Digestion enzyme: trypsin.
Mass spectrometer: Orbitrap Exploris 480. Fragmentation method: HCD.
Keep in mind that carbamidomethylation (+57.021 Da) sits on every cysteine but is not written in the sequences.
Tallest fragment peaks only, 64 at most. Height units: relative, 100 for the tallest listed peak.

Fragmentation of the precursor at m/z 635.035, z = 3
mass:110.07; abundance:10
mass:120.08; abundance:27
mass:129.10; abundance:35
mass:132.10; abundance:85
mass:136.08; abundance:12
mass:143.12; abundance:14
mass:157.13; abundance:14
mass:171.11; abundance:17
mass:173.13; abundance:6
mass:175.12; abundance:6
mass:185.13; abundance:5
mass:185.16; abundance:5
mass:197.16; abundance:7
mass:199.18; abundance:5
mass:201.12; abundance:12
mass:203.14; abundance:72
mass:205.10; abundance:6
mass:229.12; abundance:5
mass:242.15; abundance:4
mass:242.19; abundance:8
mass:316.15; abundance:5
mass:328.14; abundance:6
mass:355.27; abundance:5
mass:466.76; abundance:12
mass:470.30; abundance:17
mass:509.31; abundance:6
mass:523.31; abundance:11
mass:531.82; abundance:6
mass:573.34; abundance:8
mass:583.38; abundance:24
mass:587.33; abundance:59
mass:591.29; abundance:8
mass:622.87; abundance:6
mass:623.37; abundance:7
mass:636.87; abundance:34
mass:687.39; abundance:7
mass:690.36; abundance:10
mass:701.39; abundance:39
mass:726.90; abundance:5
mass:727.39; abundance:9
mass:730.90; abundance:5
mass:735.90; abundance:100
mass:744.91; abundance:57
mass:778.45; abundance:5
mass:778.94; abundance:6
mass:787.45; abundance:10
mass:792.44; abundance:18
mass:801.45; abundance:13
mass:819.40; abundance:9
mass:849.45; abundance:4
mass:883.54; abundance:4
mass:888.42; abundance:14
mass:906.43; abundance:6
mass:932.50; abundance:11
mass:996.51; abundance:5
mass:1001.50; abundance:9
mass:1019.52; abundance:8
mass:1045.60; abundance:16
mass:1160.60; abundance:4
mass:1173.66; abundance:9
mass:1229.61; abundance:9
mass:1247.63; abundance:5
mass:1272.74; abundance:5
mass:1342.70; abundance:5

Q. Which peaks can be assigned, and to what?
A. y1 = 132.10, y2 = 203.14, b2 = 242.19, b3 = 355.27, b4 = 470.30, b5 = 583.38, b8^2 = 466.76, b9 = 1045.60, b9^2 = 523.31, b10 = 1173.66, b10^2 = 587.33, b11 = 1272.74, b11^2 = 636.87, b12^2 = 701.39, b13^2 = 744.91, b14^2 = 801.45, y2-18 = 185.13, b13-18^2 = 735.90, b14-18^2 = 792.44, int VA-28 = 143.12, int VA = 171.11, int SI-28 = 173.13, int SI = 201.12, int LD = 229.12, int LQ = 242.15, int VES = 316.15, int PDHLQ = 591.29, int PDHLQV = 690.36, Imm-H = 110.07

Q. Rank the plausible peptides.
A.
1) KLLDIPDHLQVESIVAL, probability 99%